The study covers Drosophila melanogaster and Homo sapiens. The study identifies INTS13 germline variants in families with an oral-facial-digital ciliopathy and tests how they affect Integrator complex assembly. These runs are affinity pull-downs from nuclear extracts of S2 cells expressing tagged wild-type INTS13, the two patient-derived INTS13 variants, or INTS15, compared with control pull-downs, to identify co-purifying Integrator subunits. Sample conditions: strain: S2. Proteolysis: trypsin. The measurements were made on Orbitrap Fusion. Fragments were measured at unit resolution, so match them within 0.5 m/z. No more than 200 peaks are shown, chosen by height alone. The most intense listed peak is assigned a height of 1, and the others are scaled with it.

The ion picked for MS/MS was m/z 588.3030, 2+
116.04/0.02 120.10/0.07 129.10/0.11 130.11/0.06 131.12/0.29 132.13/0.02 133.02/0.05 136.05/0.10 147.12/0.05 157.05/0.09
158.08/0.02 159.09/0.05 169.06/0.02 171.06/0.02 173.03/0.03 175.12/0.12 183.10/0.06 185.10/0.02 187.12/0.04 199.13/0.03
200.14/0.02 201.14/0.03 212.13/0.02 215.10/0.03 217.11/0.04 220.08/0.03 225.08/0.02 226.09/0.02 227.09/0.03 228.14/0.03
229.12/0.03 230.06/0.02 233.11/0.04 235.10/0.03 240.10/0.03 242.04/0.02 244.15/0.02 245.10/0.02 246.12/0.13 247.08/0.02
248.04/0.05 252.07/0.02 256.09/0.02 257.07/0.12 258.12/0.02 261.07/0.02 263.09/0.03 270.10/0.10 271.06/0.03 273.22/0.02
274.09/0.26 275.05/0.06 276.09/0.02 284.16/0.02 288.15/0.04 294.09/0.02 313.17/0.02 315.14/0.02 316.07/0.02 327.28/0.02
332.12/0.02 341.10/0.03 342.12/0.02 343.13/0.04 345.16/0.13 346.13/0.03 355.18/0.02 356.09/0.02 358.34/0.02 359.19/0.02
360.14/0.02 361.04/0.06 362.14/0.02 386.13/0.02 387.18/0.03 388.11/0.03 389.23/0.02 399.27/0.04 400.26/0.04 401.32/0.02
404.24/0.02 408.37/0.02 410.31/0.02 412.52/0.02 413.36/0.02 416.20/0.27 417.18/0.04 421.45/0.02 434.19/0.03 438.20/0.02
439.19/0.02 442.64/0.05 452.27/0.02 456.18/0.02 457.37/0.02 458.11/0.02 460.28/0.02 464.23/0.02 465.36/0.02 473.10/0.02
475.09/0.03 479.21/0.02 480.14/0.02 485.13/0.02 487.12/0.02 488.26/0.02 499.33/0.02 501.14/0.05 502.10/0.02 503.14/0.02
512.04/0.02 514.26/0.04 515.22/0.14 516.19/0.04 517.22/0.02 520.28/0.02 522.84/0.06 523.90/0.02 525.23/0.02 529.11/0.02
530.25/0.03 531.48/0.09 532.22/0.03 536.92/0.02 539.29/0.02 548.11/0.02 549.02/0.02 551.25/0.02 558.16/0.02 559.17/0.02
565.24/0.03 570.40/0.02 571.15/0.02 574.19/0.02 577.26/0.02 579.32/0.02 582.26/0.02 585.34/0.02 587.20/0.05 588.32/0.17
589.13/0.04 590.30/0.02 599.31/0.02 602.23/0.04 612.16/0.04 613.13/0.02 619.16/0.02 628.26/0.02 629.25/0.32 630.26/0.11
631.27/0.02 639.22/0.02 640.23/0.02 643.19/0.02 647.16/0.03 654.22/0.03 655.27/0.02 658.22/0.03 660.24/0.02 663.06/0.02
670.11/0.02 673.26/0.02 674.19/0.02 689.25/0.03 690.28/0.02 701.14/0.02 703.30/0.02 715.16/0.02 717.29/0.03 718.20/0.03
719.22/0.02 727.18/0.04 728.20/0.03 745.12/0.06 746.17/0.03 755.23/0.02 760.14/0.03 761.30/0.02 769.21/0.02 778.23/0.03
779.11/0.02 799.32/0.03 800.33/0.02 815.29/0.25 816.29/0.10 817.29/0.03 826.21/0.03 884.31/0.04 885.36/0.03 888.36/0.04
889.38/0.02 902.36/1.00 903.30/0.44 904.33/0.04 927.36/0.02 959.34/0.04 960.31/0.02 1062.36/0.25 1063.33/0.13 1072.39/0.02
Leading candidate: IC[Carbamidomethyl]SWNVAGLR (confidence 99%)
Calculated monoisotopic mass: 1174.5917 Da; Precursor mass error: -0.2 ppm; Share of listed intensity explained: 45%; Cleavages seen: 9 of 9; From protein: Recombination repair protein 1 (Rrp1, P27864); Position in protein: 429-438; Organism: Drosophila melanogaster; Residues the ladder does not order: none
Assignments: 175.12: y1 +R, 288.15: y2 +L, 345.16: y3 +G, 416.20: y4 +A, 515.22: y5 +V, 629.25: y6 +N, 815.29: y7 +W, 902.36: y8 +S, 1062.36: y9 +C[Carbamidomethyl], 274.09: b2 +IC[Carbamidomethyl], 361.04: b3 +S, 888.36: b8, 157.05: y1-H2O, 270.10: y2-H2O, 343.13: b3-H2O, 246.12: a2, 159.09: immonium W, 362.14: b3 isotope, 417.18: y4 isotope, 516.19: y5 isotope, 630.26: y6 isotope, 816.29: y7 isotope, 889.38: b8 isotope, 903.30: y8 isotope, 1063.33: y9 isotope